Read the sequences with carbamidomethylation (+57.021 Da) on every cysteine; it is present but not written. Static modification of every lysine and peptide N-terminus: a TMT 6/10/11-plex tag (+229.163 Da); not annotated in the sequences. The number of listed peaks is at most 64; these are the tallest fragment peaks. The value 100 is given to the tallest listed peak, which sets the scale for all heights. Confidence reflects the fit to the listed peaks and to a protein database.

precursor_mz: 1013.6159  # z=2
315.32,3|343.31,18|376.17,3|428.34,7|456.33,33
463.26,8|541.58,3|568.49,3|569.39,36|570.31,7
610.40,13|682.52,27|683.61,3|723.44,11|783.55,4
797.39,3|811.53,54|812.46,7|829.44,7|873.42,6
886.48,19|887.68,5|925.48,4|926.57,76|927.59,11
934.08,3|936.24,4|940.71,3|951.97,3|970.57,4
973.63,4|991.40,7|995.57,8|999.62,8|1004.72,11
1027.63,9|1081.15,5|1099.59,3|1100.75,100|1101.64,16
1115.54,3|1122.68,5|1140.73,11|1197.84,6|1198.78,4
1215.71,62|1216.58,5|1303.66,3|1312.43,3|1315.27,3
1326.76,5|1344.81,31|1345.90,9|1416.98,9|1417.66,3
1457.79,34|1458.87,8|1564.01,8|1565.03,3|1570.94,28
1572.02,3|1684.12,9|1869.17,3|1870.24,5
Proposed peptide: LIILEN[Deamidated]TIYLFSK
Match probability: 0.98
Also possible: n/a
Mods: deamidation on N6 | Chemical formula: C92[13C]8H162N16[15N]2O25 | Explained intensity: 89% | Backbone bonds with an ion: 12 of 12 | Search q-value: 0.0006 | Protein's organism: Homo sapiens | Order not fixed by the main ion series: none
Ions assigned: y1 (376.17) | y2 (463.26) | y3 (610.40) | y4 (723.44) | y5 (886.48) | y6 (999.62) | y7 (1100.75) | y8 (1215.71) | y9 (1344.81) | y10 (1457.79) | y11 (1570.94) | y12 (1684.12) | b1 (343.31) | b2 (456.33) | b3 (569.39) | b4 (682.52) | b5 (811.53) | b6 (926.57) | b7 (1027.63) | b8 (1140.73) | b9 (1303.66) | b10 (1416.98) | b11 (1564.01) | y8-H2O (1197.84) | y9-H2O (1326.76) | b8-H2O (1122.68) | a1 (315.32) | a2 (428.34) | a3 (541.58) | a5 (783.55) | precursor-H2O++ (1004.72) | b3 isotope (570.31) | b4 isotope (683.61) | b5 isotope (812.46) | b6 isotope (927.59) | y7 isotope (1101.64) | y8-H2O isotope (1198.78) | y8 isotope (1216.58) | y9 isotope (1345.90) | y10 isotope (1458.87) | b11 isotope (1565.03) | y11 isotope (1572.02)

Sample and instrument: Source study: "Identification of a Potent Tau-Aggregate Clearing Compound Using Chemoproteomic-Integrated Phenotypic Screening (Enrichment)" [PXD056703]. The sample is from Homo sapiens. Proteins were cut into peptides with trypsin. Acquisition details: instrument Orbitrap Fusion Lumos, fragmentation CID. Expect fragment mass errors of up to 0.5 m/z.